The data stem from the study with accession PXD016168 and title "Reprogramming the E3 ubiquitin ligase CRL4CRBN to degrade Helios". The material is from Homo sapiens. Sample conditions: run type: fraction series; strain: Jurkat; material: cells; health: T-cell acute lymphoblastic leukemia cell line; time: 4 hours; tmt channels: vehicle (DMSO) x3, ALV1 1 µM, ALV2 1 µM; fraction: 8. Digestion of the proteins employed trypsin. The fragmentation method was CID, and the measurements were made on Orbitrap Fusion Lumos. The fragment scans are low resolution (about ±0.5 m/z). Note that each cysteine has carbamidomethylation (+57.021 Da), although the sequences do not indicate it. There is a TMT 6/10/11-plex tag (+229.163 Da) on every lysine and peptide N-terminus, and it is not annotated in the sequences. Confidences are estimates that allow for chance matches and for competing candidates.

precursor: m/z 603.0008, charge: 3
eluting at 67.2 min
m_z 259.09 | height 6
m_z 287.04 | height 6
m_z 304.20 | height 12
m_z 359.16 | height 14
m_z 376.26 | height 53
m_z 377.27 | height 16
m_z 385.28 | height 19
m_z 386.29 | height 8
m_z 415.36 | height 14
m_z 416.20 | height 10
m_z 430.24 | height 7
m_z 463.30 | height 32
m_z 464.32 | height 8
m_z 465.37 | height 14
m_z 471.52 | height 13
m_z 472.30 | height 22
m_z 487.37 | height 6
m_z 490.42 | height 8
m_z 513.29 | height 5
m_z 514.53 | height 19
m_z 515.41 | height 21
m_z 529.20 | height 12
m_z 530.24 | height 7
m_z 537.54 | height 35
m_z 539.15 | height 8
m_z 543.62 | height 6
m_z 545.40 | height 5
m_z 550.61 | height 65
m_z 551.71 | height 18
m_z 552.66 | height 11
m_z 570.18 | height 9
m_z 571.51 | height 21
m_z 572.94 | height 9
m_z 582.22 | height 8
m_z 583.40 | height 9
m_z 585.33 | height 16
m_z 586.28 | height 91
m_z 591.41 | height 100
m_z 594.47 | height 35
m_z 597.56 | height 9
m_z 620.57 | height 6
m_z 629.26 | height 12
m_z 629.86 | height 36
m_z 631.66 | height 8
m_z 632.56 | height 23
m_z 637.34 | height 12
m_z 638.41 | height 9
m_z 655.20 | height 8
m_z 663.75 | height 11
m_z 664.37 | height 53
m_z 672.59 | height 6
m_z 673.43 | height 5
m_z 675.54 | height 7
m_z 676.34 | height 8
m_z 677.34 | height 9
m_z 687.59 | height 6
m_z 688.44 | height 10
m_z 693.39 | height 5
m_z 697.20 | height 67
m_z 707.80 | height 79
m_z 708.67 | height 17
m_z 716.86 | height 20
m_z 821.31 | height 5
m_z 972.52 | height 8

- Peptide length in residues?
  14 amino acid residues.

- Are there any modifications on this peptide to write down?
  Nope.

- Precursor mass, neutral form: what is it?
  1805.981 Da, obtained as 3 × (m/z − 1.00728).

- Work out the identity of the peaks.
  376.26: y1; 377.27: y1 isotope; 430.24: b2; 463.30: y2; 464.32: y2 isotope; 465.37: b7++; 550.61: b9++ or y3; 586.28: b10++; 637.34: y4; 688.44: b4; 707.80: b13-H2O++; 716.86: b13++

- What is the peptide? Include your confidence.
    AEEEAAVVAASSSK, probability 99%

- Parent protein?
  Trinucleotide repeat-containing gene 18 protein (TNRC18, O15417), residues 535 to 548.